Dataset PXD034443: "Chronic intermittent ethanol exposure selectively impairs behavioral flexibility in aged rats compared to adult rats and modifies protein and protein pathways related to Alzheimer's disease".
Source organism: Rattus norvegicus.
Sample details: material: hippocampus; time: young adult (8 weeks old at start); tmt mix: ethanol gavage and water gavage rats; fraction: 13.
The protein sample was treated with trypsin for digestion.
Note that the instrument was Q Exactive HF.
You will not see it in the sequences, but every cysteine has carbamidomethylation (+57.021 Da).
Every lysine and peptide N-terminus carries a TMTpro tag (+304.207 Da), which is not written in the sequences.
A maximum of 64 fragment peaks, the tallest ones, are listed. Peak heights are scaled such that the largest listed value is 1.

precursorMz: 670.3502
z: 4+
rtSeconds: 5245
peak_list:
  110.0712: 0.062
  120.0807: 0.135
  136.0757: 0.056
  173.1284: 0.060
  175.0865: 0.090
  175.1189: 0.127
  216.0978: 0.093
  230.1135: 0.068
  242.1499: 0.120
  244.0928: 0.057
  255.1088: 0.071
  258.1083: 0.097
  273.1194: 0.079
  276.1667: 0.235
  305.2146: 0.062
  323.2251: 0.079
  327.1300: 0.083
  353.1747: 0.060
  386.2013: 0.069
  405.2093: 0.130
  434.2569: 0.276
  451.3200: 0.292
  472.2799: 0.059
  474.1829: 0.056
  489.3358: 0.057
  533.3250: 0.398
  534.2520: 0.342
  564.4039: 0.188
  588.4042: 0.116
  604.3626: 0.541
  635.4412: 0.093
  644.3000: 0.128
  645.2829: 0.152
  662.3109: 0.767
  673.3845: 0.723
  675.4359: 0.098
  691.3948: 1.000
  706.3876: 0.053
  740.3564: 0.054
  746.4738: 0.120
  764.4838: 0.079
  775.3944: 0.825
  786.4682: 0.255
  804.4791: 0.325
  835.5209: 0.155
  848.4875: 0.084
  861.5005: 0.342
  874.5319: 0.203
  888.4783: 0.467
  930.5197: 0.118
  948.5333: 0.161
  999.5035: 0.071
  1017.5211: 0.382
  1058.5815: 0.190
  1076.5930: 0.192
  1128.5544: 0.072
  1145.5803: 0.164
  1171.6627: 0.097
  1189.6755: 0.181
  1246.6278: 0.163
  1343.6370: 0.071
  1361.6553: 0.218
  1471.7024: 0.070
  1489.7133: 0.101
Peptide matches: {"EVASLGSQLQDTQELLQEETR": "secure, 99%"}
PTMs: only the fixed ones
Molecular formula: C106[13C]7H189N29[15N]2O43
Monoisotopic mass: 2677.3731 Da
Precursor error: -0.5 ppm
Protein: Myosin heavy chain 11 (Myh11, A0A8I5ZNN9)
Residues the ladder does not order: none
Assigned peaks: 175.1189 (y1) | 216.0978 (int(SQ)) | 230.1135 (int(TQ)) | 242.1499 (int(QL)) | 244.0928 (int(QD)) | 255.1088 (int(GSQ-H2O)) | 258.1083 (int(QE)) | 273.1194 (int(GSQ)) | 276.1667 (y2) | 305.2146 (tag ion) | 386.2013 (int(LGSQ)) | 405.2093 (y3) | 434.2569 (b1) | 474.1829 (int(DTQE)) | 533.3250 (b2) | 534.2520 (y4) | 604.3626 (b3) | 644.3000 (y5-H2O) | 645.2829 (y5-NH3) | 662.3109 (y5) | 673.3845 (b4-H2O) | 691.3948 (b4) | 775.3944 (y6) | 786.4682 (b5-H2O) | 804.4791 (b5) | 861.5005 (b6) | 888.4783 (y7) | 930.5197 (b7-H2O) | 948.5333 (b7) | 999.5035 (y8-H2O) | 1017.5211 (y8) | 1058.5815 (b8-H2O) | 1076.5930 (b8) | 1128.5544 (y9-NH3) | 1145.5803 (y9) | 1171.6627 (b9-H2O) | 1189.6755 (b9) | 1246.6278 (y10) | 1343.6370 (y11-H2O) | 1361.6553 (y11) | 1471.7024 (y12-H2O) | 1489.7133 (y12)